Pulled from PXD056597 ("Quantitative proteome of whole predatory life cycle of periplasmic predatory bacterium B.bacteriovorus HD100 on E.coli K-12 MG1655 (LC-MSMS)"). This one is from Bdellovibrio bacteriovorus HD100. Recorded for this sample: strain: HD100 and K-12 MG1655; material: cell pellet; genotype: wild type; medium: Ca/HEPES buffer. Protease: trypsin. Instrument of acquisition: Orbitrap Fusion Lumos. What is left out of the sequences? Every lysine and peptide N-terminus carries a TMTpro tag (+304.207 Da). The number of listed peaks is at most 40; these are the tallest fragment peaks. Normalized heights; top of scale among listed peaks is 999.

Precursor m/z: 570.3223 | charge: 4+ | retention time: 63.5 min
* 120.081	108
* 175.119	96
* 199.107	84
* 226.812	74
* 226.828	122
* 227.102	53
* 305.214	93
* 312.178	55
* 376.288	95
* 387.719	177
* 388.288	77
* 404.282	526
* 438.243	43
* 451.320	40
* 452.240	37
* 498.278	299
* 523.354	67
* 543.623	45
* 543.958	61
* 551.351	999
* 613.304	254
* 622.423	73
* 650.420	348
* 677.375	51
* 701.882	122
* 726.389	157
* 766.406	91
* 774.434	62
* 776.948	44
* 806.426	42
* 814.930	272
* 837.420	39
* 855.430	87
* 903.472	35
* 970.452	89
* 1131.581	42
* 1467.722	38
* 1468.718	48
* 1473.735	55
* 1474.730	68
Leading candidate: VFVPEKDELDSVHR (0.99)
Modified residues: only the fixed ones; Calculated monoisotopic mass: 2277.2614 Da; Matched intensity: 84%; Bond coverage: 12 of 13; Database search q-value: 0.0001; Taxon: Bdellovibrio bacteriovorus; Observed mass: 2277.260 Da; Residues the ladder does not order: S11-V12
Fragment matches:
* 120.081	108 (imm(F))
* 175.119	96 (y1)
* 199.107	84 (internal-PE-CO)
* 226.812	74 (none)
* 226.828	122 (none)
* 227.102	53 (internal-PE)
* 305.214	93 (cleaved tag)
* 312.178	55 (y2)
* 376.288	95 (a1)
* 387.719	177 (none)
* 388.288	77 (none)
* 404.282	526 (b1)
* 438.243	43 (none)
* 451.320	40 (none)
* 452.240	37 (none)
* 498.278	299 (y4)
* 523.354	67 (a2)
* 543.623	45 (y11³⁺)
* 543.958	61 (y11³⁺ isotope)
* 551.351	999 (b2)
* 613.304	254 (y5)
* 622.423	73 (a3)
* 650.420	348 (b3)
* 677.375	51 (internal-EKD)
* 701.882	122 (y9²⁺)
* 726.389	157 (y6)
* 766.406	91 (y10²⁺)
* 774.434	62 (internal-PEKD)
* 776.948	44 (b8²⁺)
* 806.426	42 (internal-EKDE)
* 814.930	272 (y11²⁺)
* 837.420	39 (y7-H2O)
* 855.430	87 (y7)
* 903.472	35 (internal-PEKDE)
* 970.452	89 (y8)
* 1131.581	42 (none)
* 1467.722	38 (none)
* 1468.718	48 (none)
* 1473.735	55 (none)
* 1474.730	68 (none)